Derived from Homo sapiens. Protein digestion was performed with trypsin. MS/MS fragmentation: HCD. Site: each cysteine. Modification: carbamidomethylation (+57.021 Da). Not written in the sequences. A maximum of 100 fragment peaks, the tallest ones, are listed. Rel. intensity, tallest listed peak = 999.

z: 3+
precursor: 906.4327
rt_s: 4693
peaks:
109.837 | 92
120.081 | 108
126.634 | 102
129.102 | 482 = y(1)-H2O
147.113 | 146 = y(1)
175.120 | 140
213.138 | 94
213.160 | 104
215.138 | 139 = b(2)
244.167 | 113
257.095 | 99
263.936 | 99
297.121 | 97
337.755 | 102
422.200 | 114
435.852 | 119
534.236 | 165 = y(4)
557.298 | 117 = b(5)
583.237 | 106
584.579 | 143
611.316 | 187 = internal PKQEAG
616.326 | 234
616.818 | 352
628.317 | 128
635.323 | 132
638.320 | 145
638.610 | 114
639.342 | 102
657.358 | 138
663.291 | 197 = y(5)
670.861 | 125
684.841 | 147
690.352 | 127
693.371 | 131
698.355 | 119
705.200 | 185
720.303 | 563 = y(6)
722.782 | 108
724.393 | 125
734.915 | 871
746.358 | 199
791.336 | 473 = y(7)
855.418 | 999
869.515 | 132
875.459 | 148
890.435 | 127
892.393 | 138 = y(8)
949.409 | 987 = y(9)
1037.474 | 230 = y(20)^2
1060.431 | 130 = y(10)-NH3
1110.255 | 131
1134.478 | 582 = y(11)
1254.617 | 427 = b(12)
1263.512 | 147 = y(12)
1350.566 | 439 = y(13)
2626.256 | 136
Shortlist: {"LTVENSPKQEAGISEGQGTAGEEEEK": "99%"}
Chemical formula: C111H181N31O48 | Theoretical neutral mass: 2716.2675 Da | Error: +3.2 ppm | Share of listed intensity explained: 45% | Protein match: Density-regulated protein (DENR, O43583) | Location: 68-93 | Species: Homo sapiens